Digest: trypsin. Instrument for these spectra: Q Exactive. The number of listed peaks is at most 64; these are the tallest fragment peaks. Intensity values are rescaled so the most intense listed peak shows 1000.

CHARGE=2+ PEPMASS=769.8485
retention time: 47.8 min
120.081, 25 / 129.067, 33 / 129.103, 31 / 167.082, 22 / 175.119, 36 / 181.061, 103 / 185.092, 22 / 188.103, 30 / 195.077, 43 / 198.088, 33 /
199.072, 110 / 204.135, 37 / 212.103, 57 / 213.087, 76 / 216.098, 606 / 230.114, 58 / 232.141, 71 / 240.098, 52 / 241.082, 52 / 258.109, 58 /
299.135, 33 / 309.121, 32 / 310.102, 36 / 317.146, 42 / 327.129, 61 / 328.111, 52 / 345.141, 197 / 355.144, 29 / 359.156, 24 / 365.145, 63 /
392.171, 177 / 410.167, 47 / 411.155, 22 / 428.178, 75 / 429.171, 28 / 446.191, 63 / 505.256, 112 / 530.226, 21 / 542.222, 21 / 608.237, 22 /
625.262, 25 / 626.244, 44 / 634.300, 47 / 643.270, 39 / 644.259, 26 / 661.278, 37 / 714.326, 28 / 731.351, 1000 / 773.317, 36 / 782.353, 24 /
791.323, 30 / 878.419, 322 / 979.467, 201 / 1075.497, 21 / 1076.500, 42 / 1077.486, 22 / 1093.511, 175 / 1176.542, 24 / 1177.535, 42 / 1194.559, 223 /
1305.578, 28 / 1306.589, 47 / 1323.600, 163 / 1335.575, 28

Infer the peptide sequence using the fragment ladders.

The precursor is at m/z 769.8485, its charge is 2+, and its neutral mass is 1537.682 Da.

y-ion series, C-terminus onward, starting at 19.018 (water plus a proton):
y1 175.119: +156.101 = R
y2 232.141: +57.022 = G
y3 392.171: +160.030 = C(+57.02)
y4 505.256: +113.085 = L/I
y5 634.300: +129.044 = E
y6 731.351: +97.051 = P
y7 878.419: +147.068 = F
y8 979.467: +101.048 = T
y9 1093.511: +114.044 = N
y10 1194.559: +101.048 = T
y11 1323.600: +129.041 = E
Beyond the last y ion, up to the whole peptide (MH+): 215.09 = a gap, perhaps N + T, or Q + S

b series (read from the N-terminus; start 1.007, a proton):
b2 216.098: +215.091 = a gap, perhaps N + T, or Q + S
b3 345.141: +129.043 = E
b4 446.191: +101.050 = T
b6 661.278: +215.087 = a gap, perhaps N + T, or Q + S

These singly charged ions give only part of the sequence: [gap 215.091]ETNTFPELC[Carbamidomethyl]GR. I and L are not distinguished.

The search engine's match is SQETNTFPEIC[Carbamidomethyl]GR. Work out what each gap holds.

The gap of 215.091 is SQ, calculated 215.091.
Whole peptide: calculated 1537.683 Da, measured 1537.682.

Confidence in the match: very strong
Ions assigned:
mz,ion
120.081,imm. F
175.119,y1
188.103,a2
198.088,b2-H2O
199.072,b2-NH3
216.098,b2
230.114,internal QE-CO
232.141,y2
240.098,internal QE-H2O
258.109,internal QE
317.146,a3
327.129,b3-H2O
328.111,b3-NH3
345.141,b3
359.156,internal QET
392.171,y3
428.178,b4-H2O
446.191,b4
505.256,y4
542.222,b5-H2O
634.300,y5
643.270,b6-H2O
644.259,b6-NH3
661.278,b6
714.326,y6-NH3
731.351,y6
791.323,b7-NH3
878.419,y7
979.467,y8
1075.497,y9-H2O
1093.511,y9
1176.542,y10-H2O
1177.535,y10-NH3
1194.559,y10
1323.600,y11